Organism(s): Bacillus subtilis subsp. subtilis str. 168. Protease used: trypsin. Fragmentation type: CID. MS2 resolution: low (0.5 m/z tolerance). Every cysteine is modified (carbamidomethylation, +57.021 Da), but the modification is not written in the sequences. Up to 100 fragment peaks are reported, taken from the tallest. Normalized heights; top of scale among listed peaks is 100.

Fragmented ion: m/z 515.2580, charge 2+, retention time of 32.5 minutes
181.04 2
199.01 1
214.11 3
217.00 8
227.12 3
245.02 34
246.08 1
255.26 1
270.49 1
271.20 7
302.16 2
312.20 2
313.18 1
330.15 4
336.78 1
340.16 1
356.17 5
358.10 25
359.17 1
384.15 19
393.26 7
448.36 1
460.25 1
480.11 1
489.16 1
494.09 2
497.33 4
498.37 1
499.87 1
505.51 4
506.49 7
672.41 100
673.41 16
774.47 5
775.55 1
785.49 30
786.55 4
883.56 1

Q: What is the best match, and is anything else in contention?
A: DELPDLAEK
Confidence in the match: confident, 99%

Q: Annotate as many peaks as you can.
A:
217.00 a2
227.12 b2-H2O
245.02 b2
358.10 b3
359.17 b3 13C
384.15 y7-H2O^2+
393.26 y7^2+
506.49 precursor-H2O^2+
672.41 y6
673.41 y6 13C
785.49 y7
786.55 y7 13C

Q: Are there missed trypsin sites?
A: None present.

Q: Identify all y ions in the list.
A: y6 and y7.